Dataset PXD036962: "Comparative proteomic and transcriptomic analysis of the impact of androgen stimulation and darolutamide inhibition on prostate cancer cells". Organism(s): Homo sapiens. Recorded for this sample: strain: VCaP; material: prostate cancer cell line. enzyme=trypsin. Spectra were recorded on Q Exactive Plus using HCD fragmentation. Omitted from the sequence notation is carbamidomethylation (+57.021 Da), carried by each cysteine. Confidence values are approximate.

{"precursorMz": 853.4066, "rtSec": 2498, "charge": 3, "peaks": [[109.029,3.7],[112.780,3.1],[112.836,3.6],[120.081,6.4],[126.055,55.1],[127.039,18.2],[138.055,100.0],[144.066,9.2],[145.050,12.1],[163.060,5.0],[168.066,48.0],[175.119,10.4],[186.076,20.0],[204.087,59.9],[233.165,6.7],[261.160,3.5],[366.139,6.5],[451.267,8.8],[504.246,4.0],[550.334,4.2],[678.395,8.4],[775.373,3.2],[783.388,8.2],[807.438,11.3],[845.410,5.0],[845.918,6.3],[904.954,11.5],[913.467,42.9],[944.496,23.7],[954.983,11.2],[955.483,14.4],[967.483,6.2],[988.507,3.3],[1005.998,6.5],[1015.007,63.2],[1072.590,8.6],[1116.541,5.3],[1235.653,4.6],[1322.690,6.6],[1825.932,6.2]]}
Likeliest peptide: FLN(+730.26)ESYKHEQVYIR selected as M+2
Estimated confidence: 90%
Next best: nothing close
Chemical formula: C112H170N24O44; Share of listed intensity explained: 74%; Backbone bonds with an ion: 10 of 13; Source protein: Prostatic acid phosphatase (ACP3, P15309); Organism: Homo sapiens; Precursor neutral mass: 2557.198 Da (M+2 peak); Order not shown by the fragments: F1-L2, N3-E4, Y12-I13
Fragment assignments: 120.081 = F immonium, 138.055 = HexNAc fragment, 144.066 = HexNAc fragment, 168.066 = HexNAc-2H2O, 175.119 = y1, 186.076 = HexNAc-H2O, 204.087 = HexNAc, 233.165 = a2, 261.160 = b2, 366.139 = HexHexNAc, 451.267 = y3, 504.246 = b4, 550.334 = y4, 678.395 = y5, 783.388 = y12²⁺, 807.438 = y6, 913.467 = Y0²⁺, 944.496 = y7, 1015.007 = Y1²⁺, 1072.590 = y8, 1116.541 = Y2²⁺, 1235.653 = y9, 1322.690 = y10, 1825.932 = Y0